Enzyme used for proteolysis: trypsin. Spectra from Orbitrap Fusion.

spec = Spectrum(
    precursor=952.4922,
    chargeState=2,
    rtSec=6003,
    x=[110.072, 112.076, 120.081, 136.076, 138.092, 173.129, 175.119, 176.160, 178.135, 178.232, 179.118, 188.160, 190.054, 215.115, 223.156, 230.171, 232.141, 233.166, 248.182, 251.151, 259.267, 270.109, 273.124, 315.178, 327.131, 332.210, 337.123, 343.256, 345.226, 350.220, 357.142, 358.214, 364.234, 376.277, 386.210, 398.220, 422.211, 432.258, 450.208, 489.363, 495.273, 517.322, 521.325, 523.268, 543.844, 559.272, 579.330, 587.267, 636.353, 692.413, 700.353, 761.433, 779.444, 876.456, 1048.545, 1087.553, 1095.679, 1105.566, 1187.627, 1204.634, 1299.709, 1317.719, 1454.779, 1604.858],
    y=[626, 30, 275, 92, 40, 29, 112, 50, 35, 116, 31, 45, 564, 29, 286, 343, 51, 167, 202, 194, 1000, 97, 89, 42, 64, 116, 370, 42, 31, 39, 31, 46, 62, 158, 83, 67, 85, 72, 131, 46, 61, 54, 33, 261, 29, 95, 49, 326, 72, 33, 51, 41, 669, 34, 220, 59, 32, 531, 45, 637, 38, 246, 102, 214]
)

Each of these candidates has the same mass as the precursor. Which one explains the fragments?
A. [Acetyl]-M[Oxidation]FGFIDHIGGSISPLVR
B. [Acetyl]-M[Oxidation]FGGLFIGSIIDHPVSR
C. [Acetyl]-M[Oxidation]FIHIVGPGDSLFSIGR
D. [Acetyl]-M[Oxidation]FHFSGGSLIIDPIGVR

C. The counts of b and y ions that match are 3 for A, 3 for B, 17 for C and 3 for D.

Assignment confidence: 0.99
Fragment ions: 110.072 (imm. H), 120.081 (imm. F), 175.119 (y1), 190.054 (b1), 215.115 (y2-NH3), 223.156 (internal IH-CO), 232.141 (y2), 251.151 (internal IH), 270.109 (internal PGD), 273.124 (b2-CH4SO), 327.131 (internal GPGD), 337.123 (b2), 345.226 (y3), 350.220 (internal HIV), 357.142 (internal PGDS), 364.234 (internal IHI), 386.210 (b3-CH4SO), 398.220 (internal FIH), 422.211 (a3), 432.258 (y4), 450.208 (b3), 523.268 (b4-CH4SO), 559.272 (a4), 579.330 (y5), 587.267 (b4), 636.353 (b5-CH4SO), 692.413 (y6), 700.353 (b5), 761.433 (y7-H2O), 779.444 (y7), 876.456 (y8-H2O), 1048.545 (y10), 1087.553 (y11-H2O), 1105.566 (y11), 1204.634 (y12), 1299.709 (y13-H2O), 1317.719 (y13), 1454.779 (y14)